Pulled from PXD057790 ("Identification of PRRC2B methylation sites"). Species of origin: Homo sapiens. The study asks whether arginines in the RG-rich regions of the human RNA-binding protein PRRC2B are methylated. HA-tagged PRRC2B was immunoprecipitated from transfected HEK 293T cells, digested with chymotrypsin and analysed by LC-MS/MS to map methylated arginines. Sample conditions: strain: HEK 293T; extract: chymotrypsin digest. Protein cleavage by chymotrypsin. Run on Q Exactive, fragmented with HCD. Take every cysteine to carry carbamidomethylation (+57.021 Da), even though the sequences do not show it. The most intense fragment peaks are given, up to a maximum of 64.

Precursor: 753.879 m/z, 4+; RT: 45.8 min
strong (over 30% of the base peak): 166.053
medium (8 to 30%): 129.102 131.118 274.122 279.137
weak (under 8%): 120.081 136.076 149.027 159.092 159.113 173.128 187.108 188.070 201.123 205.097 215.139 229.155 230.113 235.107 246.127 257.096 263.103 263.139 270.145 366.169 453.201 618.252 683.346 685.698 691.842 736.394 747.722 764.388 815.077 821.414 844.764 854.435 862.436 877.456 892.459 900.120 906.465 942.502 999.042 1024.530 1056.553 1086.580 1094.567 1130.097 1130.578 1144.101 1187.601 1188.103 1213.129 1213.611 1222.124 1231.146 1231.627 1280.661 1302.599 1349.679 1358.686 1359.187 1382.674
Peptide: ICSQEESIKPKNIVEKIDFDSVSSIM[Oxidation], probability 90%
PTMs: oxidation on M26
Molecular formula: C129H214N32O46S2
Calculated monoisotopic mass: 3011.4831 Da
Explained intensity: 59%
From protein: Eukaryotic translation initiation factor 3 subunit K (EIF3K, Q9UBQ5)
Protein positions: 189-214
Species: Homo sapiens
Measured neutral mass: 3011.487 Da
Stretches of unproven order: I1-C2, S3-E5, E6-I13, V14-K16, S21-V22
Fragment assignments:
- 120.081: imm. F
- 159.113: internal SV-CO
- 166.053: y1
- 173.128: internal SI-CO
- 187.108: internal SV
- 201.123: internal SI
- 215.139: y2-CH4SO
- 235.107: internal DF-CO
- 246.127: a2
- 263.103: internal DF
- 274.122: b2
- 279.137: y2
- 366.169: y3
- 453.201: y4
- 618.252: b5
- 764.388: b13++
- 942.502: b16++
- 999.042: b17++
- 1056.553: b18++
- 1130.097: b19++
- 1187.601: b20++
- 1188.103: b20++ 13C
- 1280.661: b22++
- 1358.686: b24-H2O++
- 1359.187: b24-H2O++ 13C